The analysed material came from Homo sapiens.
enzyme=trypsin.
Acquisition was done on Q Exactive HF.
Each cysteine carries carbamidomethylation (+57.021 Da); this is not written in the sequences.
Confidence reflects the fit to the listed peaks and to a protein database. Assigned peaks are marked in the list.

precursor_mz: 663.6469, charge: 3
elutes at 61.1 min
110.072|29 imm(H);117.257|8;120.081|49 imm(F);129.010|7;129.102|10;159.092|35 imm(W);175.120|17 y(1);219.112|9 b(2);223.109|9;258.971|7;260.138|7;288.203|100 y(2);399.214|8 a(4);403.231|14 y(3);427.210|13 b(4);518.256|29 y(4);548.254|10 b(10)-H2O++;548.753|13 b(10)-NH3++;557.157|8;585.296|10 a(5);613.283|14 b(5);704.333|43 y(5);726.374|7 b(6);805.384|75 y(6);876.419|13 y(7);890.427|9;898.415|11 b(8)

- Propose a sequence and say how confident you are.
  FAAHWLGDNTATWDDLR
P(correct): 0.99

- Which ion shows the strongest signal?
  That's y(2) at m/z 288.203, in other words the last 2 residues (LR), charge 1+.

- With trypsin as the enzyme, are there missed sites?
  No site was missed.

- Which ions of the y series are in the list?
  y1, y2, y3, y4, y5, y6 and y7.

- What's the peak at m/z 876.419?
  The peak at m/z 876.419 belongs to y(7), i.e. the last 7 residues (ATWDDLR), charge 1+.